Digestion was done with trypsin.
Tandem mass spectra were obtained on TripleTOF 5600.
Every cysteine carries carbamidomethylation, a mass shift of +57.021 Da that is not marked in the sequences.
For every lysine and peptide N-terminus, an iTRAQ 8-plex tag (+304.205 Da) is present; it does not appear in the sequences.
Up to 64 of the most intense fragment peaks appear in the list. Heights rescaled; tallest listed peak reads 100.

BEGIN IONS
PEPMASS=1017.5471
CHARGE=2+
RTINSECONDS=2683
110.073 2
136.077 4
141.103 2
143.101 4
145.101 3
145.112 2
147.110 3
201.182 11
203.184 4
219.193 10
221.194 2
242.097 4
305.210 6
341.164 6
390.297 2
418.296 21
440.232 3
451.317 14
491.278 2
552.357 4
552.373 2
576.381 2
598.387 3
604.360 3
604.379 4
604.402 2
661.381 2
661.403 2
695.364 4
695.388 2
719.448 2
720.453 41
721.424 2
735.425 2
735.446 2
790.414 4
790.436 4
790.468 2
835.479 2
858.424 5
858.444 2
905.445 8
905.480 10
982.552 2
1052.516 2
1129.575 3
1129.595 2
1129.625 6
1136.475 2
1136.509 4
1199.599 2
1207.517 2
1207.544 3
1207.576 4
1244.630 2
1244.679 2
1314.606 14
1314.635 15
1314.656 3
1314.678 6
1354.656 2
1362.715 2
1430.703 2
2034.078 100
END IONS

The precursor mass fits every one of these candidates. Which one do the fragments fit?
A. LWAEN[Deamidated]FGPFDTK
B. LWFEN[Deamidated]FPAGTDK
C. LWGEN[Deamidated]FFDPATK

Answer: C

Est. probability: 99%
Annotation: 2034.08 precursor, 720.45 y4, 418.30 b1, 1314.64 b8, 451.32 y1, 905.48 b5, 305.21 intact tag, 1129.63 y7, 790.44 b4, 604.38 b2, 1430.70 y10, 552.37 y2, 1199.60 b7, 576.38 a2, 835.48 y5, 1052.52 b6, 1244.63 y8, 982.55 y6, 661.40 b3, 390.30 a1